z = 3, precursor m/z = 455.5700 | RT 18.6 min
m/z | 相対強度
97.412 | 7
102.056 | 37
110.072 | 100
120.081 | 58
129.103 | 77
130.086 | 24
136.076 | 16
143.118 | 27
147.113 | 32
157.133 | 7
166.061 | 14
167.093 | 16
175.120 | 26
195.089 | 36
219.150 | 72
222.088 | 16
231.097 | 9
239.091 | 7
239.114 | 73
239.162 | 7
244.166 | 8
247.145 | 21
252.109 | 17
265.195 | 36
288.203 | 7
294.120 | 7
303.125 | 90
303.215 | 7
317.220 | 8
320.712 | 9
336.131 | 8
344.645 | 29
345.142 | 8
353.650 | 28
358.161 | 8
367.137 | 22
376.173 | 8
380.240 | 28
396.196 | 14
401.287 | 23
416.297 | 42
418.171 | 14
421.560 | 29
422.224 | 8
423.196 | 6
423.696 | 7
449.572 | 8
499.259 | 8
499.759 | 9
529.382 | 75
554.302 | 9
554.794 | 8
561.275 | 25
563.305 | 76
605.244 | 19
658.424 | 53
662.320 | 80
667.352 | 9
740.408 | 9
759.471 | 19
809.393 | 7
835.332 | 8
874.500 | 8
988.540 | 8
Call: THHNDTELIRK as its M+1 isotope, probability 0.90
Formula: C57H94N20O19; Monoisotopic mass: 1362.7004 Da; Explained intensity: 63%; Bonds covered: 10 of 10; Protein match: GMP synthase [glutamine-hydrolyzing] (GMPS, P49915); Protein positions: 390-400; Taxon: Homo sapiens
Identified fragments: 147.11 = y1, 303.22 = y2, 416.30 = y3, 529.38 = y4, 265.20 = y4^2, 658.42 = y5, 759.47 = y6, 380.24 = y6^2, 874.50 = y7, 988.54 = y8, 563.31 = y9^2, 421.56 = y10^3, 239.11 = b2, 376.17 = b3, 605.24 = b5, 303.13 = b5^2, 353.65 = b6^2, 835.33 = b7, 418.17 = b7^2, 129.10 = y1-18, 130.09 = y1-17, 320.71 = y5-18^2, 554.30 = y9-18^2, 554.79 = y9-17^2, 358.16 = b3-18, 294.12 = b5-18^2, 344.65 = b6-18^2, 231.10 = int(TE), 252.11 = int(HN), 367.14 = int(HND), 102.06 = imm. E, 110.07 = imm. H

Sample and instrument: Sample species: Homo sapiens. Experimental condition: strain: K562; material: cultured cells; fraction: SCX fraction 4; method: Q Exactive, label-free. The enzyme used for digestion was trypsin. Ions fragmented via HCD.